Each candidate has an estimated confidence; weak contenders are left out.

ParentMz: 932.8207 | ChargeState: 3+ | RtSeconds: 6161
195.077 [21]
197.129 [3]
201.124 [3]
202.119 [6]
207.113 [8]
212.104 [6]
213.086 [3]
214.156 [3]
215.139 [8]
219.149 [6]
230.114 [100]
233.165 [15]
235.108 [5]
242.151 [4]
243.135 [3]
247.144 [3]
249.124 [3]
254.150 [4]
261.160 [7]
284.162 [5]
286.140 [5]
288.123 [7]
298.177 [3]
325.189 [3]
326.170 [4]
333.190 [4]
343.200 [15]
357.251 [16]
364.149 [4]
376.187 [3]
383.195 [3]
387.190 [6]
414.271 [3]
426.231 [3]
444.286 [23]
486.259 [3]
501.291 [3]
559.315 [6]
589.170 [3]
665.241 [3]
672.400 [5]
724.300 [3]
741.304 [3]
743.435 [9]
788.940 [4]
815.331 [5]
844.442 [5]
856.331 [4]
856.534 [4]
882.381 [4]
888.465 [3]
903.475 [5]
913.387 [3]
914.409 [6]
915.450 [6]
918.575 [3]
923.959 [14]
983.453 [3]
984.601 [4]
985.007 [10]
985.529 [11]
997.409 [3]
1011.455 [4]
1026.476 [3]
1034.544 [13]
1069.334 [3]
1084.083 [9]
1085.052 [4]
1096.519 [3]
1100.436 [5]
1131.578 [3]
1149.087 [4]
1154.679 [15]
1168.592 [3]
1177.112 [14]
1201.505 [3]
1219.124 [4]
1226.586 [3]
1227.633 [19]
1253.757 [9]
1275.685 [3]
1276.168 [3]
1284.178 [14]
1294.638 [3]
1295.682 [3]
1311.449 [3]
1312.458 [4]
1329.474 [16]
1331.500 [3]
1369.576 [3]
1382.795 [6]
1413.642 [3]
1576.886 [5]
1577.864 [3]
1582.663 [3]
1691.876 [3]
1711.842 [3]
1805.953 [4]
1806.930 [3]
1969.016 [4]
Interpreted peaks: internal LT-H2O = 197.129, a(2) = 202.119, b(2)-H2O = 212.104, b(2)-NH3 = 213.086, internal QL-CO = 214.156, internal LT = 215.139, b(2) = 230.114, internal QL = 242.151, internal GEV = 286.140, internal TGE = 288.123, internal SPI = 298.177, b(3)-H2O = 325.189, b(3)-NH3 = 326.170, b(3) = 343.200, y(3) = 357.251, internal TGEV = 387.190, b(4)-H2O = 426.231, y(4) = 444.286, y(5) = 559.315, y(6) = 672.400, y(7) = 743.435, y(14)²⁺ = 788.940, y(8) = 856.534, y(16)²⁺ = 903.475, y(17)²⁺ = 985.007, y(18)²⁺ = 1034.544, y(19)²⁺ = 1084.083, y(11) = 1154.679, b(21)-NH3²⁺ = 1168.592, y(21)²⁺ = 1177.112, y(22)-NH3²⁺ = 1219.124, y(22)²⁺ = 1227.633, y(12) = 1253.757, y(23)-NH3²⁺ = 1275.685, y(23)²⁺ = 1284.178, y(13) = 1382.795, y(14) = 1576.886, y(15) = 1691.876, y(16) = 1805.953, y(17) = 1969.016
Sequence: TQLTGEVVYNDH[Carbamidomethyl]EVGLQIALDSPIK
ID confidence: 0.90
Modified residues: carbamidomethylation on H12
Formula: C123H198N32O42
Calculated monoisotopic mass: 2795.4341 Da
Cleavages seen: 18 of 24
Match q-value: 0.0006

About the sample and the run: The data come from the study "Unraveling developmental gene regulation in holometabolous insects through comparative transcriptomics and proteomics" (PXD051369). The sample under study is from Bombyx mori. Conditions of this sample: material: whole animal; time: egg, freshly laid (white); stage: egg. The enzyme used for digestion was trypsin. Spectra from Orbitrap Exploris 480, fragmentation method HCD.